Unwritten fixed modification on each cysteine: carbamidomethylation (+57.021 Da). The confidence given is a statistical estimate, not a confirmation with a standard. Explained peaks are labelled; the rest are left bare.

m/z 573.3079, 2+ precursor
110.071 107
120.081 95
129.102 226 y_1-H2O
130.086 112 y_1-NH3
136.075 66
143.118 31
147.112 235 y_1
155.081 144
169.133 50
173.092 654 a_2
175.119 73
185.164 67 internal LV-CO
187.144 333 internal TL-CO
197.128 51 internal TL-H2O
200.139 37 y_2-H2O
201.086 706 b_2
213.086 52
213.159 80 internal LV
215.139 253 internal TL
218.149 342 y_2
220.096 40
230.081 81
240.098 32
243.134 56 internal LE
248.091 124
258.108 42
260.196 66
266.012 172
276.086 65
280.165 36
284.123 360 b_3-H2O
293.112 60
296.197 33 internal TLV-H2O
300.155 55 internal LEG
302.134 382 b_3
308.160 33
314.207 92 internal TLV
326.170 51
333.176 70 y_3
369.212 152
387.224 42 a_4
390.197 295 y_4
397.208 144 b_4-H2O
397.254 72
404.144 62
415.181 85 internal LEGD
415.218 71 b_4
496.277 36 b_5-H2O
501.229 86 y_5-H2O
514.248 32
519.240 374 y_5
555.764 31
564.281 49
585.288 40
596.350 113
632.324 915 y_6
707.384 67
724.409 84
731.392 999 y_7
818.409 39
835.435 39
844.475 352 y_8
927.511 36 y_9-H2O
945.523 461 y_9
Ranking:
1. AETLVLEGDAK: 0.99
Chemical formula: C49H84N12O19 | Theoretical neutral mass: 1144.5976 Da | Intensity explained: 79% | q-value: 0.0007 | Measured neutral mass: 1144.601 Da

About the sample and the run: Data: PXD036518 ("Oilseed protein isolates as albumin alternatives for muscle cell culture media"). Conditions of this sample: organism: Brassica napus; material: rapeseed protein isolate; extract: alkaline extraction, acid precipitation, soluble at pH 7.2, ultrafiltration 3 kDa. The proteins underwent trypsin digestion. Measured on Orbitrap Exploris 480 (HCD).